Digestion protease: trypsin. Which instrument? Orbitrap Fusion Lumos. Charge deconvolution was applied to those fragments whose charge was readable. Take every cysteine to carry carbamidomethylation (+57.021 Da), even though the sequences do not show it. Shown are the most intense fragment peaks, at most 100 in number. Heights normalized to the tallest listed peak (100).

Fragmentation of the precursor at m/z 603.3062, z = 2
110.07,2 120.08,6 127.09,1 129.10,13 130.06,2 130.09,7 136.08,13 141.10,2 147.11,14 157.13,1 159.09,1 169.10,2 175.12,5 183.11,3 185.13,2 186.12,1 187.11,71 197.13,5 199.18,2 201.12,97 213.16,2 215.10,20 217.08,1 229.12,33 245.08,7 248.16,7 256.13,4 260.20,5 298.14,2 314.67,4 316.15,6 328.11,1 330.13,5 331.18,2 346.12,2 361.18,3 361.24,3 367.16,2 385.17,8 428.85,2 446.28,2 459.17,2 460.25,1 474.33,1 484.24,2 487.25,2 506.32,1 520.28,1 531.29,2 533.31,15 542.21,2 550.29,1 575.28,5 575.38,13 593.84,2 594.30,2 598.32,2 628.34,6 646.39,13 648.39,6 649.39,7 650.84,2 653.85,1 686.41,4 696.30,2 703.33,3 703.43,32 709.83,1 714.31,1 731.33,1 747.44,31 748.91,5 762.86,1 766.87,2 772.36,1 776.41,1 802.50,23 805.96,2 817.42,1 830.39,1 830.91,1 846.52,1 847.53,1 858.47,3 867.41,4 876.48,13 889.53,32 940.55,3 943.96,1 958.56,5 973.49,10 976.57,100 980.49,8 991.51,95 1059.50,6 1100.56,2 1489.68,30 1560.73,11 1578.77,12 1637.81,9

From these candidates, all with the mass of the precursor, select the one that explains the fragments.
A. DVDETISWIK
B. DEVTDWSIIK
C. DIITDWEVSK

Option: A; peptide: DVDETISWIK. Counting the matched b and y ions gives 12 for A, 5 for B and 3 for C.

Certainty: confident
Peak labels:
* 129.10 = y1-H2O
* 130.09 = y1-NH3
* 147.11 = y1
* 159.09 = imm. W
* 187.11 = a2
* 215.10 = b2
* 260.20 = y2
* 328.11 = int(DET-H2O)
* 330.13 = b3
* 346.12 = int(DET)
* 446.28 = y3
* 459.17 = b4
* 487.25 = y8-H2O++
* 533.31 = y4
* 542.21 = b5-H2O
* 594.30 = prec-H2O++
* 646.39 = y5
* 747.44 = y6
* 858.47 = y7-H2O
* 876.48 = y7
* 973.49 = y8-H2O
* 991.51 = y8
* 1059.50 = b9